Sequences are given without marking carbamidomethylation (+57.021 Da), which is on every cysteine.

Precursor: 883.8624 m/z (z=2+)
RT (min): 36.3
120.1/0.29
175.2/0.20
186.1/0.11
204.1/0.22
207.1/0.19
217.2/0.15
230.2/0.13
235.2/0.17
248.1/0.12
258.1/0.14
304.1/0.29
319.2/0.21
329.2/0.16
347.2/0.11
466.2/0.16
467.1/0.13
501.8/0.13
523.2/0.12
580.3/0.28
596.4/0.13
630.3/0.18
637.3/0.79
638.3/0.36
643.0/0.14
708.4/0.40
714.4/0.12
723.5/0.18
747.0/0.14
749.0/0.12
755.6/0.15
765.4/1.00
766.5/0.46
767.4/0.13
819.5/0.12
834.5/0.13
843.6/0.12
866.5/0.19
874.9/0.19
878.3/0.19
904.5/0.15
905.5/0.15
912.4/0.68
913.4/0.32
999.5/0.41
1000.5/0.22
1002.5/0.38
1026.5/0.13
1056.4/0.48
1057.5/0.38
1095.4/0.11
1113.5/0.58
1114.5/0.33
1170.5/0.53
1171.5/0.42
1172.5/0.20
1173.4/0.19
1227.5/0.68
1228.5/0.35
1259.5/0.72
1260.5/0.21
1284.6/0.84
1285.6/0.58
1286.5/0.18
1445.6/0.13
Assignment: unidentified
Precursor neutral mass: 1765.710 Da

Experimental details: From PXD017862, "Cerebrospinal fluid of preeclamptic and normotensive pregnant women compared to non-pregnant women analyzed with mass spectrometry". Taxon: Homo sapiens. Recorded for this sample: material: cerebrospinal fluid. The digesting enzyme was trypsin. Run on Orbitrap Fusion Lumos, fragmented with HCD. Fragment tolerance: 0.5 m/z.